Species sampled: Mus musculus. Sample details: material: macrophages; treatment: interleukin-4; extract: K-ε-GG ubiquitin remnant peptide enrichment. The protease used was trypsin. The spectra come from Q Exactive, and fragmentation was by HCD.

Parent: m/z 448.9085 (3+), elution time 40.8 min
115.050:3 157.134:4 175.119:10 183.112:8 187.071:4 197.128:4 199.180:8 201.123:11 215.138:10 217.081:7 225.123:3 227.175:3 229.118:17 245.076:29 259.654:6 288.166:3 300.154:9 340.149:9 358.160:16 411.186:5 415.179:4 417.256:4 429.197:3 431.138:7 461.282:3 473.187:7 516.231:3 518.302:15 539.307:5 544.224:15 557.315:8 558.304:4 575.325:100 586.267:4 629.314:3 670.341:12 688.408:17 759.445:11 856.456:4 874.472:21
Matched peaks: 175.119 = y1, 187.071 = DA internal, 201.123 = a2, 217.081 = DE-28 internal, 229.118 = b2, 245.076 = DE internal, 259.654 = y3^2+, 288.166 = y4^2+, 300.154 = LDA internal, 340.149 = b3-18, 358.160 = b3, 417.256 = y2, 429.197 = ELDA internal, 473.187 = DELD internal, 518.302 = y3, 557.315 = y4-18, 558.304 = y4-17, 575.325 = y4, 586.267 = b5, 688.408 = y5, 759.445 = y6, 856.456 = y7-18, 874.472 = y7
Top hit: IDELDAIGTK[GG]R (confidence 70%) or IDEIDAIGTK[GG]R (confidence 30%)